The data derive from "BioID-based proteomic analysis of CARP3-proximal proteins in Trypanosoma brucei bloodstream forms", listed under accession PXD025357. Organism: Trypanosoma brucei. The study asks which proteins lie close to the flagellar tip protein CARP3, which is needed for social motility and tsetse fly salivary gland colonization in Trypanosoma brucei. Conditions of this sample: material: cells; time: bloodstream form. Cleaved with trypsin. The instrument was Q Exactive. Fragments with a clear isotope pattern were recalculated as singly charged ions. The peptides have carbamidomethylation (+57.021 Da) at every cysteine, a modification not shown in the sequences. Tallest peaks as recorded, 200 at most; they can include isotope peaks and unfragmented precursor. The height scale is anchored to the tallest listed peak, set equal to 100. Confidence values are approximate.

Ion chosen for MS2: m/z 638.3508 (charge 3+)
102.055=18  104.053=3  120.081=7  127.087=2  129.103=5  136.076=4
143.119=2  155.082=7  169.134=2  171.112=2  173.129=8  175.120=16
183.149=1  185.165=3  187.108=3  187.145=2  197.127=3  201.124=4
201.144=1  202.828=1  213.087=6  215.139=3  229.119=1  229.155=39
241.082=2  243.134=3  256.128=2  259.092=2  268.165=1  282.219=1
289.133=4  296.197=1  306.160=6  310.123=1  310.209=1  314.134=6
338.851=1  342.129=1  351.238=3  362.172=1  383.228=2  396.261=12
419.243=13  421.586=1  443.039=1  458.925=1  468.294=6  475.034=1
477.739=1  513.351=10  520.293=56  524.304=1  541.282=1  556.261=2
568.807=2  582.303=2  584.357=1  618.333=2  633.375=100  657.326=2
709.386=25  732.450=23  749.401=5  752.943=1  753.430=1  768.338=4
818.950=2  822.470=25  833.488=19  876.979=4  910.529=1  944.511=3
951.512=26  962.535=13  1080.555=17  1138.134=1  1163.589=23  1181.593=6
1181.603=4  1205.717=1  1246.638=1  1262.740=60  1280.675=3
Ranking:
1. KGPLPTDIEETVITIMR, almost certain, 99%
Molecular formula: C84H145N21O27S
Matched intensity: 68%
Cleavages seen: 11 of 16
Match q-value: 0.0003
Protein match: High mobility group protein, putative (Tb03.25B21.90, Q57XJ9)
Protein's organism: Trypanosoma brucei
Order taken from the database: K1-L4, P5-D7
What each peak is:
y1: 175.120
y2: 306.160
y3: 419.243
y4: 520.293
y5: 633.375
y6: 732.450
y7: 833.488
y8: 962.535
b4: 396.261
b7: 709.386
b8: 822.470
b9: 951.512
b10: 1080.555
b11: 1181.603
b12: 1280.675
y2-NH3: 289.133
y8-H2O: 944.511
b11-H2O: 1163.589
b11-H2O++: 582.303
int(GP-CO): 127.087
int(GP): 155.082
int(TV-CO): 173.129
int(IT-CO): 187.145
int(IT-H2O): 197.127
int(TV): 201.124
int(IT): 215.139
int(DI): 229.119
int(EE-H2O): 241.082
int(IE): 243.134
int(EE): 259.092
int(GPL): 268.165
int(PTD): 314.134
int(PTDIE): 556.261
immonium E: 102.055
immonium M: 104.053